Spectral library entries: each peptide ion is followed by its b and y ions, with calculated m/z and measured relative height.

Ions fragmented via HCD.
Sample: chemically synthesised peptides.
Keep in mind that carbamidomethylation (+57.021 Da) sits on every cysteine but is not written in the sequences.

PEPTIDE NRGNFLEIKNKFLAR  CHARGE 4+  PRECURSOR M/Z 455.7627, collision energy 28
'175.1190' '80' <y(1)+>
'221.6115' '30' <b(4)++>
'246.1561' '180' <y(2)+>
'253.6579' '110' <y(4)++>
'271.1513' '20' <b(2)+>
'295.1457' '100' <b(5)++>
'317.7054' '20' <y(5)++>
'328.1728' '20' <b(3)+>
'330.5467' '90' <y(8)+++>
'351.6877' '50' <b(6)++>
'359.2401' '400' <y(3)+>
'373.5609' '30' <y(9)+++>
'374.7269' '40' <y(6)++>
'411.2556' '90' <y(10)+++>
'416.2090' '20' <b(7)++>
'438.7743' '340' <y(7)++>
'442.2157' '509' <b(4)+>
'460.2784' '30' <y(11)+++>
'487.9369' '70' <b(12)+++>
'495.3164' '470' <y(8)++>
'506.3085' '210' <y(4)+>
'559.8376' '999' <y(9)++>
'589.2841' '919' <b(5)+>
'593.8200' '20' <b(10)++>
'616.3797' '260' <y(10)++>
'634.4035' '60' <y(5)+>
'657.8675' '70' <b(11)++>
'689.9139' '20' <y(11)++>
'702.3682' '80' <b(6)+>
'748.4464' '120' <y(6)+>
'831.4108' '60' <b(7)+>
'876.5414' '40' <y(7)+>
'944.4948' '20' <b(8)+>

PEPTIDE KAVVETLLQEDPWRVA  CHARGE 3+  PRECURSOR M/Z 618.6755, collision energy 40
'189.1234' '20' <y(2)+>
'200.1394' '10' <b(2)+>
'299.2078' '70' <b(3)+>
'314.6819' '120' <y(5)++>
'345.2245' '60' <y(3)+>
'398.2762' '50' <b(4)+>
'527.3188' '50' <b(5)+>
'531.3038' '120' <y(4)+>
'556.3215' '10' <b(10)++>
'628.3665' '999' <b(6)+>
'741.4505' '250' <b(7)+>
'743.3835' '80' <y(6)+>
'854.5346' '50' <b(8)+>
'872.4261' '90' <y(7)+>
'1000.4847' '70' <y(8)+>
'1113.5687' '20' <y(9)+>

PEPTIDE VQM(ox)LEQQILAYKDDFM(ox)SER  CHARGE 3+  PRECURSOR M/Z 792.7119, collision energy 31
'175.1190' '388' <y(1)+>
'228.1343' '999' <b(2)+>
'375.1697' '343' <b(3)+>
'391.1936' '343' <y(3)+>
'488.2537' '60' <b(4)+>
'522.2267' '209' <y(8)++>
'603.7584' '134' <y(9)++>
'639.2770' '149' <y(10)++>
'685.2974' '209' <y(5)+>
'695.8190' '149' <y(11)++>
'731.3922' '45' <b(12)++>
'752.3610' '134' <y(12)++>
'800.3243' '164' <y(6)+>
'816.3903' '75' <y(13)++>
'873.4135' '119' <b(7)+>
'880.4196' '194' <y(14)++>
'915.3513' '343' <y(7)+>
'944.9409' '239' <y(15)++>
'993.4710' '45' <b(16)++>
'1001.4830' '820' <y(16)++>
'1075.0006' '298' <y(17)++>
'1206.5095' '239' <y(9)+>
'1277.5466' '283' <y(10)+>
'1390.6307' '239' <y(11)+>
'1503.7148' '89' <y(12)+>
'1631.7734' '45' <y(13)+>

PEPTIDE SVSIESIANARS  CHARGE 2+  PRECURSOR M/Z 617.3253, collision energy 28
'187.1077' '559' <b(2)+>
'262.1510' '60' <y(2)+>
'274.1397' '410' <b(3)+>
'333.1881' '90' <y(3)+>
'387.2238' '70' <b(4)+>
'424.2170' '50' <y(8)++>
'447.2310' '280' <y(4)+>
'480.7591' '30' <y(9)++>
'516.2664' '70' <b(5)+>
'518.2681' '779' <y(5)+>
'524.2751' '30' <y(10)++>
'564.8040' '20' <b(11)++>
'603.2985' '30' <b(6)+>
'631.3522' '280' <y(6)+>
'718.3842' '849' <y(7)+>
'847.4268' '999' <y(8)+>
'901.4625' '10' <b(9)+>
'960.5109' '180' <y(9)+>
'1047.5430' '659' <y(10)+>

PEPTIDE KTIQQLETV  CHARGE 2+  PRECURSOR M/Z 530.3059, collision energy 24
'118.0863' '250' <y(1)+>
'219.1339' '999' <y(2)+>
'230.1499' '30' <b(2)+>
'300.1792' '30' <b(5)++>
'343.2340' '80' <b(3)+>
'348.1765' '80' <y(3)+>
'356.7213' '50' <b(6)++>
'421.2425' '150' <b(7)++>
'461.2606' '30' <y(4)+>
'471.2926' '100' <b(4)+>
'471.7664' '330' <b(8)++>
'589.3192' '60' <y(5)+>
'599.3511' '170' <b(5)+>
'712.4352' '300' <b(6)+>
'717.3777' '40' <y(6)+>
'841.4778' '919' <b(7)+>
'942.5255' '340' <b(8)+>

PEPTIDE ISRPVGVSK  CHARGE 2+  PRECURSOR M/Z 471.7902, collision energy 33
'147.1128' '999' <y(1)+>
'201.1234' '170' <b(2)+>
'234.1448' '899' <y(2)+>
'357.2245' '240' <b(3)+>
'371.7321' '60' <y(7)++>
'390.2347' '90' <y(4)+>
'415.2481' '110' <y(8)++>
'553.3456' '120' <b(5)+>
'586.3559' '220' <y(6)+>
'610.3671' '679' <b(6)+>
'709.4355' '979' <b(7)+>
'796.4676' '440' <b(8)+>
'829.4890' '250' <y(8)+>

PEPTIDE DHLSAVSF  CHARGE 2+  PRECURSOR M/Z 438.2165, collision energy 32
'166.0863' '999' <y(1)+>
'253.0931' '519' <b(2)+>
'253.1183' '400' <y(2)+>
'366.1772' '370' <b(3)+>
'453.2092' '150' <b(4)+>
'524.2463' '230' <b(5)+>
'623.3148' '130' <b(6)+>
'710.3468' '20' <b(7)+>

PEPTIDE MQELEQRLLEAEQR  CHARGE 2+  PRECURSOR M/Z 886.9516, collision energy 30
'175.1190' '666' <y(1)+>
'260.1064' '333' <b(2)+>
'303.1775' '999' <y(2)+>
'503.2572' '999' <y(4)+>
'571.8174' '999' <y(9)++>
'692.8808' '999' <y(11)++>
'858.4680' '333' <y(7)+>
'1270.6460' '666' <b(10)+>
'1470.7257' '666' <b(12)+>

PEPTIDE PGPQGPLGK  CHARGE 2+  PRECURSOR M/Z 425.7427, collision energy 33
'147.1128' '310' <y(1)+>
'155.0815' '420' <b(2)+>
'204.1343' '669' <y(2)+>
'252.1343' '40' <b(3)+>
'317.2183' '70' <y(3)+>
'348.7056' '579' <y(7)++>
'377.2163' '50' <y(8)++>
'380.1928' '190' <b(4)+>
'414.2711' '290' <y(4)+>
'437.2143' '370' <b(5)+>
'471.2926' '819' <y(5)+>
'534.2671' '70' <b(6)+>
'599.3511' '200' <y(6)+>
'647.3511' '90' <b(7)+>
'696.4039' '460' <y(7)+>
'704.3726' '40' <b(8)+>
'753.4254' '999' <y(8)+>

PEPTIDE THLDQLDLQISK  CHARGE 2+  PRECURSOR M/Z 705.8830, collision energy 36
'147.1128' '110' <y(1)+>
'234.1448' '330' <y(2)+>
'239.1139' '999' <b(2)+>
'347.2289' '140' <y(3)+>
'352.1979' '260' <b(3)+>
'412.2009' '30' <b(7)++>
'467.2249' '110' <b(4)+>
'475.2875' '90' <y(4)+>
'588.3715' '120' <y(5)+>
'595.2834' '110' <b(5)+>
'655.3591' '50' <y(11)++>
'703.3985' '60' <y(6)+>
'708.3675' '80' <b(6)+>
'816.4825' '30' <y(7)+>
'823.3945' '250' <b(7)+>
'936.4785' '80' <b(8)+>
'944.5411' '30' <y(8)+>
'1059.5681' '90' <y(9)+>
'1064.5371' '80' <b(9)+>
'1172.6521' '110' <y(10)+>

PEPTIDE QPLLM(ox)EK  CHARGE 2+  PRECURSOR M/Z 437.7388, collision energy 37
'147.1128' '619' <y(1)+>
'226.1186' '11' <b(2)+>
'276.1554' '456' <y(2)+>
'373.7095' '76' <y(6)++>
'423.1908' '999' <y(3)+>
'536.2748' '673' <y(4)+>
'649.3589' '391' <y(5)+>
'728.3647' '43' <b(6)+>
'746.4117' '22' <y(6)+>

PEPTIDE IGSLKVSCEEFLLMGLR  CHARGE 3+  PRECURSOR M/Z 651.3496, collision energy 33
'171.1128' '130' <b(2)+>
'175.1190' '150' <y(1)+>
'258.1448' '70' <b(3)+>
'288.2030' '40' <y(2)+>
'345.2245' '360' <y(3)+>
'371.2289' '40' <b(4)+>
'476.2650' '719' <y(4)+>
'487.7524' '40' <b(9)++>
'499.3239' '50' <b(5)+>
'552.2737' '150' <b(10)++>
'589.3490' '999' <y(5)+>
'598.3923' '90' <b(6)+>
'625.8079' '70' <b(11)++>
'685.4243' '60' <b(7)+>
'702.4331' '599' <y(6)+>
'791.4100' '40' <y(13)++>
'845.4550' '60' <b(8)+>
'849.5015' '440' <y(7)+>
'891.4681' '30' <y(15)++>
'919.9788' '90' <y(16)++>
'974.4976' '130' <b(9)+>
'978.5441' '140' <y(8)+>
'1103.5402' '290' <b(10)+>
'1107.5867' '50' <y(9)+>
'1250.6085' '140' <b(11)+>
'1267.6173' '20' <y(10)+>
'1354.6494' '120' <y(11)+>
'1363.6926' '20' <b(12)+>
'1453.7178' '50' <y(12)+>